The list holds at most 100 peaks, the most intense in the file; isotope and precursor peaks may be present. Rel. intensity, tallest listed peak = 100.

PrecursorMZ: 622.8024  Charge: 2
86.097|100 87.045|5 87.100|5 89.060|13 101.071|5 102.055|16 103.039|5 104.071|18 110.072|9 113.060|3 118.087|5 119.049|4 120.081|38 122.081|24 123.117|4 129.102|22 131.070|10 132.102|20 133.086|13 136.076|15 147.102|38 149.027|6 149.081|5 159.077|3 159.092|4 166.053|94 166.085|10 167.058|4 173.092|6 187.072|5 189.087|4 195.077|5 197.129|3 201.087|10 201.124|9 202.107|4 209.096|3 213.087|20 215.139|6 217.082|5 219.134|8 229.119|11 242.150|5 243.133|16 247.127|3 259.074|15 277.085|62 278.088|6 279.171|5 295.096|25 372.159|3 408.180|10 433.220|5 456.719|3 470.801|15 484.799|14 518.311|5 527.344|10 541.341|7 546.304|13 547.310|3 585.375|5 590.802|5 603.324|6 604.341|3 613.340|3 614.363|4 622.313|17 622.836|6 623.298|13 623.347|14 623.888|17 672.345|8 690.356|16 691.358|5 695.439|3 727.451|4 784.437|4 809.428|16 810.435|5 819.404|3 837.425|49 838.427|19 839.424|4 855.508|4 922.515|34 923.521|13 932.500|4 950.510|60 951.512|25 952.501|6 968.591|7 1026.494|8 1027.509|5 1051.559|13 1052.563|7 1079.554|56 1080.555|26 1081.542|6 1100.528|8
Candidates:
#1 REFIGSFLEM[Oxidation] (prob. 99%)
Elemental formula: C56H85N13O17S
Calculated mass: 1243.5907 Da
Precursor error: -0.4 ppm
Bond coverage: 7 of 9
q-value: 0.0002
Species: Homo sapiens
Order taken from the database: R1-F3
Peaks accounted for: immonium L/I 86.097, y1 166.053, y2-H2O 277.085, b8 950.510, b9 1079.554, b7 837.425, immonium F 120.081, a8 922.515, b9 M+1 1080.555, y2 295.096, b8 M+1 951.512, b7 M+1 838.427, b6 690.356, a7 809.428, int(LE) 243.133, immonium E 102.055, a9 1051.559, b4 546.304, a8 M+1 923.521, y3 408.180, b6-H2O 672.345, a9 M+1 1052.563, int(LE-CO) 215.139, b5 603.324, y2-H2O M+1 278.088, a7 M+1 810.435, immonium L/I M+1 87.100, a4 518.311, prec-CH4SO 2+ 590.802, b3 433.220, b6 M+1 691.358, y1 M+1 167.058, b7 M+2 839.424, b8-H2O 932.500, b4 M+1 547.310

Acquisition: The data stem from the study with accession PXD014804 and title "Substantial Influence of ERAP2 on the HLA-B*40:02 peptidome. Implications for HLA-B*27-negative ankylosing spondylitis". Sample origin: Homo sapiens. Sample conditions: strain: HMy2.C1R transfected with HLA-B*40:02; material: B lymphoblastoid cells; extract: HLA class I-bound peptides (W6/32 immunoaffinity, acid elution). Enzyme field: none; sample not digested. Spectra were recorded on Q Exactive using HCD fragmentation.